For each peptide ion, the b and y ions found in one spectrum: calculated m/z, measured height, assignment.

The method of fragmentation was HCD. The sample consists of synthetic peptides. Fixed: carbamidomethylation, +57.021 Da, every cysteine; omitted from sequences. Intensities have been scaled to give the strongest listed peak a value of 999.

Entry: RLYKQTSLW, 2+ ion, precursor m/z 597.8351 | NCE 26
1038.562 = 15 = y8 / 990.573 = 341 = b8 / 925.478 = 21 = y7 / 877.489 = 278 = b7 / 790.457 = 216 = b6
762.414 = 56 = y6 / 689.409 = 270 = b5 / 634.320 = 47 = y5 / 561.351 = 228 = b4 / 506.261 = 65 = y4
495.790 = 999 = b8++ / 439.248 = 145 = b7++ / 433.256 = 285 = b3 / 405.213 = 28 = y3 / 395.732 = 91 = b6++
345.208 = 19 = b5++ / 318.181 = 325 = y2 / 270.192 = 75 = b2 / 205.097 = 404 = y1

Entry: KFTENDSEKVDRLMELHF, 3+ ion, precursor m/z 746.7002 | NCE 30
1055.499 = 131 = y17++ / 981.965 = 207 = y16++ / 968.478 = 284 = b16++ / 945.497 = 48 = y7 / 911.936 = 290 = b15++
866.920 = 116 = y14++ / 809.898 = 61 = y13++ / 752.385 = 88 = y12++ / 735.331 = 106 = b6 / 644.348 = 48 = y10++
545.272 = 80 = y4 / 506.261 = 35 = b4 / 473.252 = 76 = y7++ / 416.229 = 179 = y3 / 303.145 = 999 = y2
276.171 = 231 = b2 / 166.086 = 236 = y1

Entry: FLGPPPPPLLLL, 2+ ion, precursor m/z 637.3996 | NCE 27
1142.697 = 122 = b11 / 1029.613 = 999 = b10 / 1013.639 = 29 = y10 / 956.618 = 29 = y9 / 916.529 = 667 = b9
859.565 = 45 = y8 / 803.445 = 15 = b8 / 762.512 = 95 = y7 / 706.392 = 53 = b7 / 665.460 = 79 = y6
609.340 = 55 = b6 / 568.407 = 21 = y5 / 512.287 = 102 = b5 / 358.270 = 28 = y3 / 318.181 = 39 = b3
261.160 = 71 = b2 / 245.186 = 421 = y2 / 132.102 = 76 = y1

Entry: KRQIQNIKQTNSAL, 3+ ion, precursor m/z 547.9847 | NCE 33
1009.627 = 53 = b8 / 988.542 = 16 = y9 / 881.532 = 186 = b7 / 768.448 = 89 = b6 / 761.415 = 59 = y7
755.926 = 410 = b13++ / 720.408 = 534 = b12++ / 676.891 = 290 = b11++ / 654.405 = 149 = b5 / 619.870 = 133 = b10++
569.346 = 204 = b9++ / 526.346 = 74 = b4 / 505.317 = 94 = b8++ / 441.269 = 189 = b7++ / 413.262 = 42 = b3
384.727 = 107 = b6++ / 327.706 = 40 = b5++ / 290.171 = 32 = y3 / 285.203 = 32 = b2 / 263.677 = 25 = b4++
203.139 = 386 = y2 / 132.102 = 999 = y1

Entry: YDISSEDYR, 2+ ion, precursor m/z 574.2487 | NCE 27
984.427 = 212 = y8 / 869.400 = 526 = y7 / 810.315 = 12 = b7 / 756.316 = 999 = y6 / 695.288 = 3 = b6
669.284 = 349 = y5 / 582.252 = 74 = y4 / 566.246 = 12 = b5 / 492.717 = 3 = y8++ / 479.214 = 47 = b4
453.209 = 40 = y3 / 435.204 = 69 = y7++ / 392.182 = 89 = b3 / 378.662 = 6 = y6++ / 338.182 = 252 = y2
335.146 = 2 = y5++ / 279.098 = 599 = b2 / 175.119 = 22 = y1

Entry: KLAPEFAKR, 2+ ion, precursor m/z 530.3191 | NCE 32
931.536 = 410 = y8 / 818.452 = 805 = y7 / 747.415 = 999 = y6 / 650.362 = 118 = y5 / 521.319 = 112 = y4
466.272 = 63 = y8++ / 409.730 = 129 = y7++ / 374.211 = 157 = y6++ / 313.223 = 142 = b3 / 175.119 = 189 = y1

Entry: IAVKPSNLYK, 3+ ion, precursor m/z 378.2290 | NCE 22
849.483 = 56 = y7 / 823.504 = 9 = b8 / 721.388 = 540 = y6 / 710.420 = 24 = b7 / 624.335 = 12 = y5
537.303 = 5 = y4 / 510.298 = 999 = y9++ / 474.779 = 179 = y8++ / 425.245 = 212 = y7++ / 423.260 = 12 = y3
361.198 = 23 = y6++ / 355.713 = 2 = b7++ / 310.176 = 25 = y2 / 284.197 = 3 = b3 / 269.155 = 2 = y4++
185.128 = 107 = b2 / 147.113 = 33 = y1

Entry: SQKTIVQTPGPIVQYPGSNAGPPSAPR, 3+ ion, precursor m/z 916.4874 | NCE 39
1497.745 = 54 = y15 / 1398.676 = 92 = y14 / 1270.617 = 177 = y13 / 1107.554 = 999 = y12 / 1040.573 = 74 = b10
1010.501 = 192 = y11 / 953.480 = 81 = y10 / 886.499 = 76 = b8 / 869.480 = 40 = b16++ / 866.448 = 97 = y9
785.452 = 63 = b7 / 752.405 = 138 = y8 / 681.368 = 323 = y7 / 675.393 = 25 = b13++ / 657.393 = 69 = b6
624.346 = 248 = y6 / 569.317 = 23 = b11++ / 558.325 = 99 = b5 / 554.281 = 67 = y12++ / 527.294 = 91 = y5
430.241 = 52 = y4 / 343.209 = 72 = y3 / 312.677 = 56 = y6++ / 272.172 = 129 = y2 / 216.098 = 57 = b2
175.119 = 119 = y1 / 172.108 = 23 = y3++

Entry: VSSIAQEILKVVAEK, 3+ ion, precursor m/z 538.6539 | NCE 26
1227.731 = 8 = y11 / 1168.694 = 3 = b11 / 1156.694 = 8 = y10 / 1028.635 = 21 = y9 / 899.592 = 17 = y8
786.508 = 19 = y7 / 757.943 = 778 = y14++ / 714.427 = 999 = y13++ / 673.424 = 17 = y6 / 670.911 = 186 = y12++
614.369 = 576 = y11++ / 584.850 = 3 = b11++ / 578.850 = 60 = y10++ / 545.329 = 18 = y5 / 514.821 = 11 = y9++
458.261 = 2 = b5 / 450.300 = 5 = y8++ / 446.261 = 14 = y4 / 393.758 = 5 = y7++ / 387.224 = 7 = b4
347.193 = 18 = y3 / 337.216 = 3 = y6++ / 276.155 = 10 = y2 / 274.140 = 14 = b3 / 187.108 = 212 = b2
147.113 = 14 = y1